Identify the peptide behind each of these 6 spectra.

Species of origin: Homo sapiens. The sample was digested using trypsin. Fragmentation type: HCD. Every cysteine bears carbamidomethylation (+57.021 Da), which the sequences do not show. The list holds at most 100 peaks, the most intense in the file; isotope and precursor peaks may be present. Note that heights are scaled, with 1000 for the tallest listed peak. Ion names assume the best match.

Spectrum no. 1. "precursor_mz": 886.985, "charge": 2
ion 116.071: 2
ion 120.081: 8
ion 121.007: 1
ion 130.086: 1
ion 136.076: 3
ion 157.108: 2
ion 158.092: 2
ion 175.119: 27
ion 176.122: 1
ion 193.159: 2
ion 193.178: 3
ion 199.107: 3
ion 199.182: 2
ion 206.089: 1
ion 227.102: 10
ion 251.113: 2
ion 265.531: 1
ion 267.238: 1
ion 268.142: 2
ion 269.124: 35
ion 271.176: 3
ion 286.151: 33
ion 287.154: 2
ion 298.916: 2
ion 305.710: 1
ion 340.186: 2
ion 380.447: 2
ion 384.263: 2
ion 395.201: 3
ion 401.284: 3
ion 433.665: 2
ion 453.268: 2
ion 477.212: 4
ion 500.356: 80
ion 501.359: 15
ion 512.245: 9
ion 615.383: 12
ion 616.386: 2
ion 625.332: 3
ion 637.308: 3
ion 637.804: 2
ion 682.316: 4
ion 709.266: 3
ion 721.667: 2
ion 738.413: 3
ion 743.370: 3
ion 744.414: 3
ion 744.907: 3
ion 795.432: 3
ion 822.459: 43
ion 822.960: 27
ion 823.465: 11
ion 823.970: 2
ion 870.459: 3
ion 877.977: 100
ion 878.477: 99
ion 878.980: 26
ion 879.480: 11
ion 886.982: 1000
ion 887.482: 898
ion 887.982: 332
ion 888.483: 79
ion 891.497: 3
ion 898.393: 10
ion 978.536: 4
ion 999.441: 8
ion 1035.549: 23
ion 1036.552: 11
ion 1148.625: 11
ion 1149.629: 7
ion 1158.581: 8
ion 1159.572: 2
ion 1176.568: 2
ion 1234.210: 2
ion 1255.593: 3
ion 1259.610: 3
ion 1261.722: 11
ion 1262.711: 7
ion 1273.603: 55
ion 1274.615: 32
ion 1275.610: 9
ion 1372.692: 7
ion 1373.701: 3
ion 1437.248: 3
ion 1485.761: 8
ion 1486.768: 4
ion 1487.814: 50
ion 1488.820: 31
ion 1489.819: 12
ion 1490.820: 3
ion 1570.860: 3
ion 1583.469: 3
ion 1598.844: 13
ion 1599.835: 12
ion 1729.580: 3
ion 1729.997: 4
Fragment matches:
120.081	imm(F)
157.108	y1-H2O
158.092	y1-NH3
175.119	y1
176.122	y1 isotope
199.107	internal PE-CO
227.102	internal PE
268.142	b2-H2O
269.124	b2-NH3
271.176	y2-NH3
286.151	b2
287.154	b2 isotope
340.186	internal PEL
384.263	y3-NH3
401.284	y3
453.268	internal PELL
500.356	y4
501.359	y4 isotope
512.245	b4
615.383	y5
616.386	y5 isotope
625.332	b5
637.308	b11++
637.804	b11++ isotope
738.413	b6
744.414	y6
795.432	b7
822.459	y14++
822.960	y14++ isotope
823.465	y14++ 2nd isotope
823.970	y14++ 3rd isotope
877.977	prec-H2O++
878.477	prec-H2O++ isotope
878.980	prec-H2O++ 2nd isotope
879.480	prec-H2O++ 3rd isotope
886.982	prec++
887.482	prec++ isotope
887.982	prec++ 2nd isotope
888.483	prec++ 3rd isotope
891.497	y7
978.536	y8
1035.549	y9
1036.552	y9 isotope
1148.625	y10
1149.629	y10 isotope
1158.581	b10
1255.593	b11-H2O
1261.722	y11
1273.603	b11
1274.615	b11 isotope
1275.610	b11 2nd isotope
1372.692	b12
1373.701	b12 isotope
1485.761	b13
1486.768	b13 isotope
1487.814	y13
1488.820	y13 isotope
1489.819	y13 2nd isotope
1490.820	y13 3rd isotope
1598.844	b14
1599.835	b14 isotope
Call: ERPELLGSFEDVLIR
Estimated probability: 99%

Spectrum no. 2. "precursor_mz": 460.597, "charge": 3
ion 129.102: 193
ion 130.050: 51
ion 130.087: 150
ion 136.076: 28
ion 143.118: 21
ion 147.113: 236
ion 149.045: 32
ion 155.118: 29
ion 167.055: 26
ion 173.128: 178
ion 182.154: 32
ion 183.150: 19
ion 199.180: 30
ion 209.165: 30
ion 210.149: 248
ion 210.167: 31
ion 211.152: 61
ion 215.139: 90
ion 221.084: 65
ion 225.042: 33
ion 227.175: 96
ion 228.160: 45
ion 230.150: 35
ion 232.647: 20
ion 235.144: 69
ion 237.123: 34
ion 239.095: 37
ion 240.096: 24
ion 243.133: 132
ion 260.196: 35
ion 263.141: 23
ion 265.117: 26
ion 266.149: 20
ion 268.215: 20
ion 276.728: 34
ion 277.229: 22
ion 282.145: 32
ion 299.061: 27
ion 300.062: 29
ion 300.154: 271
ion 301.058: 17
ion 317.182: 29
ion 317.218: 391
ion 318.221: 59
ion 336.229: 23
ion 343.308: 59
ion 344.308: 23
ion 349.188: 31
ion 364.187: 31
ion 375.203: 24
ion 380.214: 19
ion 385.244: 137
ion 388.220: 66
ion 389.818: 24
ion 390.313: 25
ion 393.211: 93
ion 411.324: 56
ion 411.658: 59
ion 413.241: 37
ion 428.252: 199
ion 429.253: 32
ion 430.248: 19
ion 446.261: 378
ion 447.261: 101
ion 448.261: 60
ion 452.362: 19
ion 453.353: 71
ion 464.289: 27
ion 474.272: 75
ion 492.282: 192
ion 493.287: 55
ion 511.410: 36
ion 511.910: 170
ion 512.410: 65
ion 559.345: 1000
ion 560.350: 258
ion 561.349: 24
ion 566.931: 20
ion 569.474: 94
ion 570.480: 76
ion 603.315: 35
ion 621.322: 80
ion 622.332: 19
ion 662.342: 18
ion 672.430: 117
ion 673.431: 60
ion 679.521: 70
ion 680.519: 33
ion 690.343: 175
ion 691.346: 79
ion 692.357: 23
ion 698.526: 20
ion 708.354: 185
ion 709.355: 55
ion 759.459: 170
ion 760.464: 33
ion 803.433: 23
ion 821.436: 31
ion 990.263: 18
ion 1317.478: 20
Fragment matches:
129.102	y1-H2O
130.087	y1-NH3
136.076	imm(Y)
147.113	y1
199.180	internal IL-CO
215.139	internal LE-CO
227.175	internal IL
230.150	b2
237.123	internal TY-CO
243.133	internal LE
260.196	y2
265.117	internal TY
282.145	internal LEG-H2O
300.154	internal LEG
317.218	y3
318.221	y3 isotope
364.187	internal TYV
375.203	b3-H2O
393.211	b3
413.241	internal ILEG
428.252	y4-H2O
429.253	y4-H2O isotope
446.261	y4
447.261	y4 isotope
448.261	y4 2nd isotope
464.289	a4
474.272	b4-H2O
492.282	b4
493.287	b4 isotope
559.345	y5
560.350	y5 isotope
561.349	y5 2nd isotope
603.315	b5-H2O
621.322	b5
672.430	y6
673.431	y6 isotope
690.343	b6-H2O
691.346	b6-H2O isotope
708.354	b6
709.355	b6 isotope
759.459	y7
760.464	y7 isotope
803.433	b7-H2O
821.436	b7
Call: KTYVESILEGIK
Estimated probability: 99%

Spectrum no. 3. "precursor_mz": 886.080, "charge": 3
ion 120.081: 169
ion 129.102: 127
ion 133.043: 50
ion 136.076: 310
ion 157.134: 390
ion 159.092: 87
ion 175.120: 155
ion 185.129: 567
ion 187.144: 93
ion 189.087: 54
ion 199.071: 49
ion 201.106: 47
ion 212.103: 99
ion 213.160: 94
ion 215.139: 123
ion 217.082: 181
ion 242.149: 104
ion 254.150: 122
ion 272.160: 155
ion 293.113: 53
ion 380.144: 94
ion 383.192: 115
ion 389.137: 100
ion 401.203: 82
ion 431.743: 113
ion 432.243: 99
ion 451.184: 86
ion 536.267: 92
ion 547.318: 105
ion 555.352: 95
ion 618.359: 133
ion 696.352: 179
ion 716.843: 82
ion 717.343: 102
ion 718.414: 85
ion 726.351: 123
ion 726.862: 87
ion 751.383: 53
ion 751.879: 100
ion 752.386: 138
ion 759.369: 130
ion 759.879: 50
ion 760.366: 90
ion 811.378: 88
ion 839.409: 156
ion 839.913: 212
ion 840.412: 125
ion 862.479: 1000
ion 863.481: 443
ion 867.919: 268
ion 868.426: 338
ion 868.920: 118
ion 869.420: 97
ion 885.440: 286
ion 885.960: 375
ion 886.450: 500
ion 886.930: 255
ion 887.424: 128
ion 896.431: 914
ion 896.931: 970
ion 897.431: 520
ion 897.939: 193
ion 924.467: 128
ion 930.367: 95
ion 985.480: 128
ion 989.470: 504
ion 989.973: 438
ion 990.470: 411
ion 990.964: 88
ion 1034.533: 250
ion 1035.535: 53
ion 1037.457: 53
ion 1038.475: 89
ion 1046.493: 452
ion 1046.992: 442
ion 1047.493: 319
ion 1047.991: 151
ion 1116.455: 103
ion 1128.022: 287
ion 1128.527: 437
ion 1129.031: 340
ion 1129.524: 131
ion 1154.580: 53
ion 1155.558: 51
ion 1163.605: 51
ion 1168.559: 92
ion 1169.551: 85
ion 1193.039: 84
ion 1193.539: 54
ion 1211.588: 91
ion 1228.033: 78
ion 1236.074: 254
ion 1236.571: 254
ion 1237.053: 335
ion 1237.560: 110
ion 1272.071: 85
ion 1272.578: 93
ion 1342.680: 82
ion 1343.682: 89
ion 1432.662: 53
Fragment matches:
120.081	imm(F)
136.076	imm(Y)
157.134	a2
159.092	imm(W)
175.120	y1
185.129	b2
187.144	internal TL-CO
189.087	internal SE-CO
199.071	internal SE-H2O
212.103	internal GGP
215.139	internal TL
217.082	internal SE
254.150	b3-H2O
272.160	b3
293.113	internal EY
380.144	internal SEY
383.192	b4-H2O
401.203	b4
431.743	y8++
432.243	y8++ isotope
451.184	internal ASEY
547.318	y5
618.359	y6
839.409	y16++
839.913	y16++ isotope
840.412	y16++ 2nd isotope
862.479	y8
863.481	y8 isotope
867.919	y17++
868.426	y17++ isotope
868.920	y17++ 2nd isotope
869.420	y17++ 3rd isotope
896.431	y18++
896.931	y18++ isotope
897.431	y18++ 2nd isotope
897.939	y18++ 3rd isotope
989.470	y19++
989.973	y19++ isotope
990.470	y19++ 2nd isotope
990.964	y19++ 3rd isotope
1034.533	y10
1035.535	y10 isotope
1046.493	y20++
1046.992	y20++ isotope
1047.493	y20++ 2nd isotope
1047.991	y20++ 3rd isotope
1128.022	y21++
1128.527	y21++ isotope
1129.031	y21++ 2nd isotope
1129.524	y21++ 3rd isotope
Call: LASEYNWGGPESSDKGDPFATLSAR with an M+1 precursor
Estimated probability: 90%

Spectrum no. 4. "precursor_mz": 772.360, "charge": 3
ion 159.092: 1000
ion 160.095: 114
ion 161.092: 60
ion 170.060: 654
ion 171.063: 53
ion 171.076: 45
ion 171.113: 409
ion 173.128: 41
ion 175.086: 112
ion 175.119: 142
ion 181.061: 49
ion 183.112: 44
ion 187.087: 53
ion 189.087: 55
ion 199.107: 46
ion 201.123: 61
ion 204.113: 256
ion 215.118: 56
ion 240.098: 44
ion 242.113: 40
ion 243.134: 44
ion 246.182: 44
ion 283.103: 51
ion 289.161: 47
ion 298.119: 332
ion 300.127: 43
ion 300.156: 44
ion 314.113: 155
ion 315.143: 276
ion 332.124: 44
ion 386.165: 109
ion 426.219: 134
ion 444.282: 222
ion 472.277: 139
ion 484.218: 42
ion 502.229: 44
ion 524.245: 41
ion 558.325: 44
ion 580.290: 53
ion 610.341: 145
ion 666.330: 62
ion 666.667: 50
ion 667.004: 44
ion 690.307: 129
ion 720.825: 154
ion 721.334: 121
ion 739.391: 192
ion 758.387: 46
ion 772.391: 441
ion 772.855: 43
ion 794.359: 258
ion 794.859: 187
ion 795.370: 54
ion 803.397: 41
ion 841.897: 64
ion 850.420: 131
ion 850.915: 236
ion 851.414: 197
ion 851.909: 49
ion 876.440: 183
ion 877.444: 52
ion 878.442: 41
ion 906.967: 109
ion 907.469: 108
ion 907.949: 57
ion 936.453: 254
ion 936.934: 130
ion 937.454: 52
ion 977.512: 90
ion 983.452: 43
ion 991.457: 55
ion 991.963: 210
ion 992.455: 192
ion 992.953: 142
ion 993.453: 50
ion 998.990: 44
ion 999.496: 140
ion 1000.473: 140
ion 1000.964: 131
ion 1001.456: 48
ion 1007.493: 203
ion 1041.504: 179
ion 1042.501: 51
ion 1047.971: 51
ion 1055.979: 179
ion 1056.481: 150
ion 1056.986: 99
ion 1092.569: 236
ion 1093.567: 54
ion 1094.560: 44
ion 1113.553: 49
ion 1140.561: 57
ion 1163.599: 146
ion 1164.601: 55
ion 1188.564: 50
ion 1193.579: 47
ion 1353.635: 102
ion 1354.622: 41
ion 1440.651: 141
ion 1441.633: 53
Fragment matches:
159.092	imm(W)
160.095	imm(W) isotope
175.119	y1
289.161	y2
298.119	b2-NH3
315.143	b2
426.219	y3
610.341	y5
720.825	y12++
721.334	y12++ isotope
739.391	y6
794.359	y13++
794.859	y13++ isotope
841.897	y14-H2O++
850.915	y14++
851.414	y14++ isotope
851.909	y14++ 2nd isotope
876.440	y7
877.444	y7 isotope
878.442	y7 2nd isotope
936.453	y16++
991.457	y17-H2O++
991.963	y17-NH3++
1000.473	y17++
1007.493	y8
1055.979	y18-NH3++
1056.481	y18-NH3++ isotope
1056.986	y18-NH3++ 2nd isotope
1193.579	y10
1353.635	y11
1440.651	y12
Call: WQQGNIFSCSVMHEALHNR with an M+1 precursor
Estimated probability: 90%

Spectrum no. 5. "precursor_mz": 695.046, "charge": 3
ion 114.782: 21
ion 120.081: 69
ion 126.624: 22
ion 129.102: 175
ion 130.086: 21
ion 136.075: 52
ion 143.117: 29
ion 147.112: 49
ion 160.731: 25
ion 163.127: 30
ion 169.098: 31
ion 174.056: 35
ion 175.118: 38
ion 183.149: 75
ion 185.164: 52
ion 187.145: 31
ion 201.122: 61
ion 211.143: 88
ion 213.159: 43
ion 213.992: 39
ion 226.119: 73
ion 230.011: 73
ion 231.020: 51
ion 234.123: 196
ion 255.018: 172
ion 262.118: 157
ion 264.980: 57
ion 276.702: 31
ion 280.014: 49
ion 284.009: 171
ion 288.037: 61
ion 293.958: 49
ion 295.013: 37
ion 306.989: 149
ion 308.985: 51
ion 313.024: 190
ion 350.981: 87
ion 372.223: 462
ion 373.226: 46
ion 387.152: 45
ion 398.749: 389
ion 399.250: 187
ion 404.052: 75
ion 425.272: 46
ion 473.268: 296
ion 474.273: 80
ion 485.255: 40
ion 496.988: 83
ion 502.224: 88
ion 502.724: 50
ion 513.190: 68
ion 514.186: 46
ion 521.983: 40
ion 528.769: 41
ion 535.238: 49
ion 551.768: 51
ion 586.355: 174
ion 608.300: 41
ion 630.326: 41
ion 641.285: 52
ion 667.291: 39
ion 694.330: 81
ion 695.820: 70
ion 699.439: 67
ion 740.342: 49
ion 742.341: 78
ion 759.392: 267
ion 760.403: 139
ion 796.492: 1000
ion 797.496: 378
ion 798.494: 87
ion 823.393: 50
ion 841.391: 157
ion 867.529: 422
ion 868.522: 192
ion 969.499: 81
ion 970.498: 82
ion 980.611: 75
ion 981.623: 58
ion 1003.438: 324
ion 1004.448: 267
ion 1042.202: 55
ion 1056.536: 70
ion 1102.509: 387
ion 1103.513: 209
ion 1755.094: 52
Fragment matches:
120.081	imm(F)
129.102	y1-H2O
130.086	y1-NH3
147.112	y1
169.098	internal AP
183.149	internal PL-CO
185.164	internal VI-CO
211.143	internal PL
213.159	internal VI
226.119	internal PQ
234.123	a2
262.118	b2
372.223	y3
373.226	y3 isotope
387.152	internal DGDV
398.749	y7++
399.250	y7++ isotope
425.272	internal PLIT
473.268	y4
474.273	internal FTKP
502.224	b9++
502.724	b9++ isotope
513.190	internal PQDGD
551.768	b10++
586.355	y5
608.300	b11++
699.439	y6
796.492	y7
797.496	y7 isotope
798.494	y7 2nd isotope
867.529	y8
980.611	y9
981.623	y9 isotope
1003.438	b9
1004.448	b9 isotope
1102.509	b10
1103.513	b10 isotope
Call: NFTKPQDGDVIAPLITPQK with an M+1 precursor
Estimated probability: 90%

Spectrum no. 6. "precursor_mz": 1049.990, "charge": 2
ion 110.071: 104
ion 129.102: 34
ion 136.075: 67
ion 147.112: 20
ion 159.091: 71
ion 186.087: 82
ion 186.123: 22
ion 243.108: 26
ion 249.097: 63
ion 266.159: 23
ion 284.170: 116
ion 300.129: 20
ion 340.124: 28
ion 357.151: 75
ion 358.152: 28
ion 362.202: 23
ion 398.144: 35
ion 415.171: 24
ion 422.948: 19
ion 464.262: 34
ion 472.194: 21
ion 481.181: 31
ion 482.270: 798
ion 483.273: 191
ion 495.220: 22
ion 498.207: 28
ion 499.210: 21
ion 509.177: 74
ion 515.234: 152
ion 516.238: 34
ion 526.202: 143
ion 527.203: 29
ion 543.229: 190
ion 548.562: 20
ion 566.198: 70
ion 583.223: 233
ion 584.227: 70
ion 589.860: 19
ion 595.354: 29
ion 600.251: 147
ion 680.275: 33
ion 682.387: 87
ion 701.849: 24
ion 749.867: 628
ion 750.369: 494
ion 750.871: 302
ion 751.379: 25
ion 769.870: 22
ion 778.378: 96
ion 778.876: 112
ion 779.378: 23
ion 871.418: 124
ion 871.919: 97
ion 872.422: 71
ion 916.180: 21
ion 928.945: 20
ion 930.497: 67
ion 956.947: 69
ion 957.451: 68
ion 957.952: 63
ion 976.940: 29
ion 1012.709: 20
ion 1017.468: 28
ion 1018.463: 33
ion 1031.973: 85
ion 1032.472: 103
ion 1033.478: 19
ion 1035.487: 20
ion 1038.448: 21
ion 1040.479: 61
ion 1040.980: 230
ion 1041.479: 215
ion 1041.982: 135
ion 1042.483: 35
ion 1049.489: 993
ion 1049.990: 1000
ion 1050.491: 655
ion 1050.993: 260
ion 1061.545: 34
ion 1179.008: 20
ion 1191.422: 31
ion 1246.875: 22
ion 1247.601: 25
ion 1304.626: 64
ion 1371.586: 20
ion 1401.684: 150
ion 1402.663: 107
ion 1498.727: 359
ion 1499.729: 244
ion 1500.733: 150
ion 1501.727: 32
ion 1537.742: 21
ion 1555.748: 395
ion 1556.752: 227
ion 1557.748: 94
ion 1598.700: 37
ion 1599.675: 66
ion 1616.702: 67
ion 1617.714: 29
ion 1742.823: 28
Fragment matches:
110.071	imm(H)
129.102	y1-H2O
147.112	y1
159.091	imm(W)
186.087	b2
243.108	b3
266.159	y2-H2O
284.170	y2
300.129	internal QGN
340.124	b4-NH3
357.151	b4
358.152	internal GNW
415.171	internal GNWG
464.262	y4-H2O
482.270	y4
483.273	y4 isotope
515.234	a5
516.238	a5 isotope
526.202	b5-NH3
527.203	b5-NH3 isotope
543.229	b5
583.223	b6-NH3
584.227	b6-NH3 isotope
595.354	y5
600.251	b6
680.275	b7-NH3
682.387	y6
749.867	y14++
750.369	y14++ isotope
750.871	y14++ 2nd isotope
751.379	y14++ 3rd isotope
769.870	y15-NH3++
778.378	y15++
778.876	y15++ isotope
779.378	y15++ 2nd isotope
871.418	y16++
871.919	y16++ isotope
872.422	y16++ 2nd isotope
930.497	y8
956.947	y18++
957.451	y18++ isotope
957.952	y18++ 2nd isotope
1040.479	prec-H2O++
1040.980	prec-NH3++
1041.479	prec-NH3++ isotope
1041.982	prec-NH3++ 2nd isotope
1042.483	prec-NH3++ 3rd isotope
1049.489	prec++
1049.990	prec++ isotope
1050.491	prec++ 2nd isotope
1050.993	prec++ 3rd isotope
1061.545	y9
1247.601	y11
1304.626	y12
1401.684	y13
1498.727	y14
1499.729	y14 isotope
1500.733	y14 2nd isotope
1501.727	y14 3rd isotope
1537.742	y15-H2O
1555.748	y15
1556.752	y15 isotope
1557.748	y15 2nd isotope
1598.700	b16-H2O
1599.675	b16-NH3
1616.702	b16
1617.714	b16 isotope
Call: GQGNWGPPGGEMTFSIPTHK with an M+1 precursor
Estimated probability: 90%